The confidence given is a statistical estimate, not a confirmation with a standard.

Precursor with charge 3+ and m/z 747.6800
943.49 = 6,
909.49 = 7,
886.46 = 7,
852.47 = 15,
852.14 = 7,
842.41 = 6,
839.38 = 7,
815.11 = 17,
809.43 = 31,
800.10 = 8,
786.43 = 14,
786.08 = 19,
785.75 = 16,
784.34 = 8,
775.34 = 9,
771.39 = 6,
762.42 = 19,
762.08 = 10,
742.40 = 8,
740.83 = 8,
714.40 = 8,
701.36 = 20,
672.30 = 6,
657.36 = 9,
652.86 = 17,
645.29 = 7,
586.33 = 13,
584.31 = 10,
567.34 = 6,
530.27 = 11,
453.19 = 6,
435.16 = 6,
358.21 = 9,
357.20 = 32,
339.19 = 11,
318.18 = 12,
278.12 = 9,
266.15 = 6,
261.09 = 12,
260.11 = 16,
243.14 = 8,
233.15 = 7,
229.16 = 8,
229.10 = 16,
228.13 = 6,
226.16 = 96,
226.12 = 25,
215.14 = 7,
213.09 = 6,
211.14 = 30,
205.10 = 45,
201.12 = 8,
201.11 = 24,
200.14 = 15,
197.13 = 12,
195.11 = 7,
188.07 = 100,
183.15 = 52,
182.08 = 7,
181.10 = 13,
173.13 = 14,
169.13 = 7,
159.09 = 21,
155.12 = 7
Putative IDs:
1) MPKPIFGDN[+0.9840]GSGMHTHQSIW [more likely than not, 75%]
Precursor neutral mass: 2240.018 Da
Peak annotations:
943.49 = 6 "none",
909.49 = 7 "none",
886.46 = 7 "b8",
852.47 = 15 "none",
852.14 = 7 "none",
842.41 = 6 "none",
839.38 = 7 "none",
815.11 = 17 "none",
809.43 = 31 "none",
800.10 = 8 "none",
786.43 = 14 "none",
786.08 = 19 "none",
785.75 = 16 "none",
784.34 = 8 "none",
775.34 = 9 "none",
771.39 = 6 "y6",
762.42 = 19 "none",
762.08 = 10 "none",
742.40 = 8 "none",
740.83 = 8 "none",
714.40 = 8 "b6",
701.36 = 20 "none",
672.30 = 6 "none",
657.36 = 9 "none",
652.86 = 17 "none",
645.29 = 7 "none",
586.33 = 13 "none",
584.31 = 10 "none",
567.34 = 6 "b5",
530.27 = 11 "none",
453.19 = 6 "none",
435.16 = 6 "none",
358.21 = 9 "none",
357.20 = 32 "b3",
339.19 = 11 "b3-H2O",
318.18 = 12 "y2",
278.12 = 9 "none",
266.15 = 6 "none",
261.09 = 12 "none",
260.11 = 16 "none",
243.14 = 8 "none",
233.15 = 7 "none",
229.16 = 8 "none",
229.10 = 16 "b2",
228.13 = 6 "none",
226.16 = 96 "none",
226.12 = 25 "none",
215.14 = 7 "none",
213.09 = 6 "none",
211.14 = 30 "none",
205.10 = 45 "y1",
201.12 = 8 "none",
201.11 = 24 "a2",
200.14 = 15 "none",
197.13 = 12 "none",
195.11 = 7 "none",
188.07 = 100 "none",
183.15 = 52 "none",
182.08 = 7 "none",
181.10 = 13 "none",
173.13 = 14 "none",
169.13 = 7 "none",
159.09 = 21 "immonium W",
155.12 = 7 "none"

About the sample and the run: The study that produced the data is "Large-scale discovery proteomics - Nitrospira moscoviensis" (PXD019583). Taxonomy: Nitrospira moscoviensis. Sample details: strain: M-1; genome: NZ_CP011801.1; material: cells; medium: NOB mineral salts medium with nitrite; setting: membrane bioreactor, steady state; extract: membrane protein fraction (DDM solubilised). Digestion enzyme: chymotrypsin. Instrument: Q Exactive.